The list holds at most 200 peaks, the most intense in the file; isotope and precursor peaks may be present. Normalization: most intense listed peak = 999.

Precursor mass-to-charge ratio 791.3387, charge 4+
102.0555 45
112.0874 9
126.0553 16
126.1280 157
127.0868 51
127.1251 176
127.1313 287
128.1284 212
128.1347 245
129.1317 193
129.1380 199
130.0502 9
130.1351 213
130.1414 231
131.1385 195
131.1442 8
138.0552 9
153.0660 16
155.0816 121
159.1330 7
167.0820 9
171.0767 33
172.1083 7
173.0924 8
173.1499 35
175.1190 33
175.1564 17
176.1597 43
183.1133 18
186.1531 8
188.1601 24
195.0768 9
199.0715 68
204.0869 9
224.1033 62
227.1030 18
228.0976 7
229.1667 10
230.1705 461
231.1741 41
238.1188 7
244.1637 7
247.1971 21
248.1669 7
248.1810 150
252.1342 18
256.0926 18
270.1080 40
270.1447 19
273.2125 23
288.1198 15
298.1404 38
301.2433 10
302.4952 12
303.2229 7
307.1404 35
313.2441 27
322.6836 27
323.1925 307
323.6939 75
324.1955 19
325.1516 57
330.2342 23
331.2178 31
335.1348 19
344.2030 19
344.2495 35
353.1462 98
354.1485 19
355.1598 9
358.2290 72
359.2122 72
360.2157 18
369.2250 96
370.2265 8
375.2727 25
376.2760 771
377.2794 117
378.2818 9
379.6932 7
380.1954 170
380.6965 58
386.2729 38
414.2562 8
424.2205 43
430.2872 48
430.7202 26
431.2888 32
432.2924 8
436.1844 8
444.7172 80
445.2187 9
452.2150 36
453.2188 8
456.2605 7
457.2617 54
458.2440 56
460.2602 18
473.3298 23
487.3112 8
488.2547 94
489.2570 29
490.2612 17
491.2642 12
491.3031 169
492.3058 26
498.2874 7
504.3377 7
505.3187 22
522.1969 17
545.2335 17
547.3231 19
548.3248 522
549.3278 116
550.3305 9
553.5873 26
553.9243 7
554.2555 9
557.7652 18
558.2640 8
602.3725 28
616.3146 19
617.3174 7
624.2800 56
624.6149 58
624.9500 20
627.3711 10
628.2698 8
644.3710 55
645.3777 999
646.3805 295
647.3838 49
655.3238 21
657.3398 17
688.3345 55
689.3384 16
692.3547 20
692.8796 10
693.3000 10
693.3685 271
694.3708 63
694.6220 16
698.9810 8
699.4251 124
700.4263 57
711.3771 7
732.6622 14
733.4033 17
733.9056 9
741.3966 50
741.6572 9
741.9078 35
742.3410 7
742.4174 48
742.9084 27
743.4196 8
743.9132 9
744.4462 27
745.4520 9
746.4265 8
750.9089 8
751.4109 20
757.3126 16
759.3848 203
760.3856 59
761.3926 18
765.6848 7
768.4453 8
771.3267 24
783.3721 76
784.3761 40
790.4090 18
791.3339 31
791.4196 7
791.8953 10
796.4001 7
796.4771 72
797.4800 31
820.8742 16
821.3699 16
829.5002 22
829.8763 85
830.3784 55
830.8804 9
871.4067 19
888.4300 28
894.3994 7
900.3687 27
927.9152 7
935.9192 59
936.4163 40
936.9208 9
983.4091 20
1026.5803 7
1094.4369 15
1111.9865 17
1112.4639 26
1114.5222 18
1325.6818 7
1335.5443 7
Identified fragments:
  376.2760 y1 +K[TMT6plex]
  491.3031 y2 +D
  548.3248 y3 +G
  645.3777 y4 +P
  323.1925 y4++
  744.4462 y5 +V
  386.2729 b1 +[TMT6plex]-R
  322.6836 b3++ +EE
  759.3848 b4 +D
  380.1954 b4++
  888.4300 b5 +E
  444.7172 b5++
  1114.5222 b7 +PE
  557.7652 b7++
  829.8763 b12++
  553.5873 b12+++
  894.3994 b13++ +E
  627.3711 y4-H2O
  498.2874 b2-NH3
  871.4067 b5-NH3
  820.8742 b12-H2O++
  935.9192 b14-H3PO4++
  791.3339 p++++
  127.0868 internal-PG-CO
  155.0816 internal-PG
  227.1030 internal-EP
  270.1080 internal-PGD
  102.0555 immonium E
  112.0874 immonium R-NH3
  230.1705 whole tag
  126.1280 reporter ion
  127.1251 reporter ion
  127.1313 reporter ion
  128.1284 reporter ion
  128.1347 reporter ion
  129.1317 reporter ion
  129.1380 reporter ion
  130.1351 reporter ion
  130.1414 reporter ion
  131.1385 reporter ion
  131.1442 reporter ion
  231.1741 whole tag M+1
  323.6939 y4++ M+1
  324.1955 y4++ M+2
  377.2794 y1 M+1
  378.2818 y1 M+2
  380.6965 b4++ M+1
  445.2187 b5++ M+1
  492.3058 y2 M+1
  549.3278 y3 M+1
  550.3305 y3 M+2
  553.9243 b12+++ M+1
  554.2555 b12+++ M+2
  558.2640 b7++ M+1
  646.3805 y4 M+1
  647.3838 y4 M+2
  745.4520 y5 M+1
  760.3856 b4 M+1
  761.3926 b4 M+2
  821.3699 b12-H2O++ M+1
  830.3784 b12++ M+1
  830.8804 b12++ M+2
  936.4163 b14-H3PO4++ M+1
  936.9208 b14-H3PO4++ M+2
Candidate sequences:
1. [TMT6plex]-REEDEPEERSGDET[Phospho]PGS[Phospho]EVPGDK[TMT6plex] (0.75)
2. [TMT6plex]-REEDEPEERS[Phospho]GDETPGS[Phospho]EVPGDK[TMT6plex] (0.10)
Species: Homo sapiens

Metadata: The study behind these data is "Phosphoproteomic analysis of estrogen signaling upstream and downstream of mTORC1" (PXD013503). The sample analysed here came from Homo sapiens. Data acquired on Q Exactive.